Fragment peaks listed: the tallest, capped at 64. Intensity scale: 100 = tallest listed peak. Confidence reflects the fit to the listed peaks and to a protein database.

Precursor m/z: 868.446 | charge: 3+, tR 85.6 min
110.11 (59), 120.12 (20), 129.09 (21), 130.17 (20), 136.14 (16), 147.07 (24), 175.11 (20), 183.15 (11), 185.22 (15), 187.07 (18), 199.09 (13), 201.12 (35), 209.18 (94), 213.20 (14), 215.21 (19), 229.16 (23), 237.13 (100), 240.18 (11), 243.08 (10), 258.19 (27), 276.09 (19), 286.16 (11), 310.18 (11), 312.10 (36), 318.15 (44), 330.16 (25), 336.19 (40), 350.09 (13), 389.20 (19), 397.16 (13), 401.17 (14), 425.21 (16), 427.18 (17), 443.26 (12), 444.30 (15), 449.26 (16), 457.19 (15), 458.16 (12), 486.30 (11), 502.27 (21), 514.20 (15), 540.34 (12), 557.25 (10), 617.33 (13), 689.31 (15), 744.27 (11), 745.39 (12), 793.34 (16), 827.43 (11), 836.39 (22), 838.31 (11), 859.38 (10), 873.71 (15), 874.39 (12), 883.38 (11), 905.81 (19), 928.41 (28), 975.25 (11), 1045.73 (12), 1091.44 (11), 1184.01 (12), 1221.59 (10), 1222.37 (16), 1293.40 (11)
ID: HVVITGGEPC[Carbamidomethyl]IHDLM[Oxidation]PLTDLLEK
Certainty: fairly high
Also possible: n/a
Modified residues: carbamidomethylation on C10 and oxidation on M15
Molecular formula: C114H187N29O36S2
Matched intensity: 45%
Bonds covered: 10 of 22
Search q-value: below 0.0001
Residues whose order the peaks leave open: H1-V2, T5-E8, P9-M15, P16-T18
Labelled peaks:
110.11 59 imm(H)
120.12 20 unassigned
129.09 21 y1-18
130.17 20 unassigned
136.14 16 unassigned
147.07 24 y1
175.11 20 unassigned
183.15 11 unassigned
185.22 15 unassigned
187.07 18 unassigned
199.09 13 unassigned
201.12 35 unassigned
209.18 94 a2
213.20 14 unassigned
215.21 19 unassigned
229.16 23 unassigned
237.13 100 b2
240.18 11 unassigned
243.08 10 unassigned
258.19 27 unassigned
276.09 19 y2
286.16 11 unassigned
310.18 11 unassigned
312.10 36 unassigned
318.15 44 b3-18
330.16 25 unassigned
336.19 40 b3
350.09 13 unassigned
389.20 19 y3
397.16 13 b8^2+
401.17 14 unassigned
425.21 16 unassigned
427.18 17 unassigned
443.26 12 unassigned
444.30 15 unassigned
449.26 16 b4
457.19 15 unassigned
458.16 12 unassigned
486.30 11 unassigned
502.27 21 y4
514.20 15 unassigned
540.34 12 unassigned
557.25 10 unassigned
617.33 13 y5
689.31 15 unassigned
744.27 11 unassigned
745.39 12 unassigned
793.34 16 b8
827.43 11 unassigned
836.39 22 unassigned
838.31 11 b15^2+
859.38 10 unassigned
873.71 15 unassigned
874.39 12 unassigned
883.38 11 unassigned
905.81 19 y15^2+
928.41 28 y8
975.25 11 unassigned
1045.73 12 unassigned
1091.44 11 unassigned
1184.01 12 y21^2+
1221.59 10 unassigned
1222.37 16 unassigned
1293.40 11 unassigned

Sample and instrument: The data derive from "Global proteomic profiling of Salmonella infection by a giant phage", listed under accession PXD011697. Derived from Salmonella phage SPN3US. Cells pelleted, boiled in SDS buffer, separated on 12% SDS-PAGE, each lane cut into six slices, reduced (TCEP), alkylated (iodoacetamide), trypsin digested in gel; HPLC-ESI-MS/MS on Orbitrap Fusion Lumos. Sample details: material: cells; medium: M9CA medium with glucose. The digesting enzyme was trypsin. MS instrument: Orbitrap Fusion Lumos. Low-resolution MS/MS; allow 0.5 m/z on fragment masses.